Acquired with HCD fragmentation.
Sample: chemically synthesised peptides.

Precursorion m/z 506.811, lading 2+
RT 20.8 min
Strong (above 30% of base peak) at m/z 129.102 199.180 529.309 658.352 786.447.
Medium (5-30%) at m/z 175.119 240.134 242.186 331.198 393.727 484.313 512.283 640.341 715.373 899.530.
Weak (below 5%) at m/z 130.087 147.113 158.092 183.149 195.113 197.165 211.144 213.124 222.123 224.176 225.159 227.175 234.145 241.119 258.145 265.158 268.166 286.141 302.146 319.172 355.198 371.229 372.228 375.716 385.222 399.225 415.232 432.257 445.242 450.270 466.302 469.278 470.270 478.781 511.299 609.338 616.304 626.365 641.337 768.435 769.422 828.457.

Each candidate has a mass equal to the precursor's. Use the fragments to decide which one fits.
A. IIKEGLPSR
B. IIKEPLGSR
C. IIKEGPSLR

Option B. Matched fragment ions of the b and y series: 10 for A, 12 for B and 10 for C.

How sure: 99%
Matched peaks:
m/z 529.309: y5+
m/z 786.447: y7+
m/z 658.352: y6+
m/z 199.180: a2+
m/z 240.134: int. KE-H2O
m/z 393.727: y7++
m/z 640.341: y6-H2O+
m/z 484.313: b4+
m/z 512.283: y5-NH3+
m/z 242.186: int. IK
m/z 175.119: y1+
m/z 899.530: y8+
m/z 265.158: y5++
m/z 227.175: b2+
m/z 319.172: y3+
m/z 258.145: int. KE
m/z 371.229: int. IKE
m/z 432.257: y4+
m/z 511.299: y5-H2O+
m/z 769.422: y7-NH3+
m/z 183.149: int. PL-CO
m/z 302.146: y3-NH3+
m/z 450.270: y8++
m/z 768.435: y7-H2O+
m/z 211.144: int. PL
m/z 268.166: int. PLG
m/z 466.302: b4-H2O+
m/z 415.232: y4-NH3+
m/z 355.198: int. KEP
m/z 158.092: y1-NH3+
m/z 234.145: b4-NH3++